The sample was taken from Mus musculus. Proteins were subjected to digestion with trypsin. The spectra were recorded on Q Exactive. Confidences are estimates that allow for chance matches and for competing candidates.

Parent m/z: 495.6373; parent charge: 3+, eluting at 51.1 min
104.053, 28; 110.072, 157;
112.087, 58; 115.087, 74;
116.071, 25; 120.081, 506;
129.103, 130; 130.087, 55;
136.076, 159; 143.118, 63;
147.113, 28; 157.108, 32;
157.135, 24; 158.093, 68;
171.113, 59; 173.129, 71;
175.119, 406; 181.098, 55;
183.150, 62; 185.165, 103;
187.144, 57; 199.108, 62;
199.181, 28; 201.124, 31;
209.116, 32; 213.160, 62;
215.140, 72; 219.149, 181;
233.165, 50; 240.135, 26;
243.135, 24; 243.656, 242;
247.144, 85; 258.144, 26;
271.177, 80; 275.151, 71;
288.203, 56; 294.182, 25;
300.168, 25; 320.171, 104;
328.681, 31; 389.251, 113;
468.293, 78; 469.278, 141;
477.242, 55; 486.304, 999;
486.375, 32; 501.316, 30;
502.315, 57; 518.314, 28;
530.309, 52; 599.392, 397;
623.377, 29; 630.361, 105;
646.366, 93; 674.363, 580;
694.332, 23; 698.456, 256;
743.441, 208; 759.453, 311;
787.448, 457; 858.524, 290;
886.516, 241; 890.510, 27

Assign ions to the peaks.
* 112.09 = imm R-NH3
* 136.08 = imm Y
* 143.12 = int GL-CO
* 157.11 = y1-H2O
* 158.09 = y1-NH3
* 171.11 = int GL
* 173.13 = int LS-CO
* 175.12 = y1
* 181.10 = int PT-H2O
* 185.17 = int LV-CO
* 187.14 = int TL-CO
* 199.11 = int PT
* 201.12 = int LS
* 209.12 = b3 2+
* 213.16 = int LV
* 215.14 = int TL
* 240.14 = int LSG-H2O
* 243.66 = y4 2+
* 258.14 = int LSG
* 271.18 = y2-NH3
* 288.20 = y2
* 300.17 = b5-H2O 2+
* 320.17 = b2
* 328.68 = b6-H2O 2+
* 389.25 = y3
* 468.29 = y4-H2O
* 469.28 = y4-NH3
* 486.30 = y4
* 502.32 = a4
* 530.31 = b4
* 599.39 = y5
* 646.37 = a6
* 674.36 = b6
* 698.46 = y6
* 759.45 = a7
* 787.45 = b7
* 858.52 = a8
* 886.52 = b8

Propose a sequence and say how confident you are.
RYPLSGLVLPTLR
Posterior probability: 0.99